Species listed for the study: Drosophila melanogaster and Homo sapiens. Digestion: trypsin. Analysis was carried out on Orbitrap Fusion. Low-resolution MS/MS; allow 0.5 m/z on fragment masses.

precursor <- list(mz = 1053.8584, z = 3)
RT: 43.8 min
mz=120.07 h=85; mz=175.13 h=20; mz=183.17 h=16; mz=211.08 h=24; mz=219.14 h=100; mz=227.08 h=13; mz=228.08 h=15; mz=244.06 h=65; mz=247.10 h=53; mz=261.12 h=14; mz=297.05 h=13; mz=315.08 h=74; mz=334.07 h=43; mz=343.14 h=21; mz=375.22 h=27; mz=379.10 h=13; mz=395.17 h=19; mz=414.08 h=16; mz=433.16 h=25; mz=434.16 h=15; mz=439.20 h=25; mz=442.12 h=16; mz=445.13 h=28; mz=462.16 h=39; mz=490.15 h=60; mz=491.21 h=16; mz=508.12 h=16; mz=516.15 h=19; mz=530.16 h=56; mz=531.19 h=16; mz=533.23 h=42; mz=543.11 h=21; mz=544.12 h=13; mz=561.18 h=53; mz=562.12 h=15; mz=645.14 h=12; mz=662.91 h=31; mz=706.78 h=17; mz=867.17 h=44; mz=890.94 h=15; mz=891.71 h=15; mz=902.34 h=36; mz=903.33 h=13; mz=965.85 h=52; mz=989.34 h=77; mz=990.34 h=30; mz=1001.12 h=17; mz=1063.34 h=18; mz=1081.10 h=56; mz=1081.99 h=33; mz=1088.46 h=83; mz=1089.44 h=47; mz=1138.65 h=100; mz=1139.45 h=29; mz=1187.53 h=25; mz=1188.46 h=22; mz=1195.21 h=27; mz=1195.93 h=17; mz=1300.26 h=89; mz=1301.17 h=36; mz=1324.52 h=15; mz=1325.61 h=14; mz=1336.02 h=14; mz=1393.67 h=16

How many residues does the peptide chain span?
Residue count: 28.

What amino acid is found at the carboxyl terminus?
Arginine (R).

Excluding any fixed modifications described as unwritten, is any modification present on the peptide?
Yes, it is modified: carbamidomethylation on C10.

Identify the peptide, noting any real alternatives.
FVQDAPLLDC(cam)AFMDIVHVVSGSLDNQLR
Conf.: near certain

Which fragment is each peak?
175.13 = y1 | 530.16 = y4 | 645.14 = y5 | 902.34 = y8 | 989.34 = y9 | 1088.46 = y10 | 1187.53 = y11 | 1324.52 = y12 | 662.91 = y12++ | 965.85 = y17++ | 1001.12 = y18++ | 1081.10 = y19++ | 1138.65 = y20++ | 1195.21 = y21++ | 1300.26 = y23++ | 867.17 = y23+++ | 1336.02 = y24++ | 890.94 = y24+++ | 1393.67 = y25++ | 247.10 = b2 | 375.22 = b3 | 490.15 = b4 | 561.18 = b5 | 543.11 = b5-H2O | 219.14 = a2 | 462.16 = a4 | 533.23 = a5 | 120.07 = imm(F) | 491.21 = b4 isotope | 531.19 = y4 isotope | 562.12 = b5 isotope | 903.33 = y8 isotope | 990.34 = y9 isotope | 1089.44 = y10 isotope | 1188.46 = y11 isotope | 1325.61 = y12 isotope

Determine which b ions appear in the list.
b2, b3, b4 and b5.

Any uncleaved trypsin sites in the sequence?
There are none.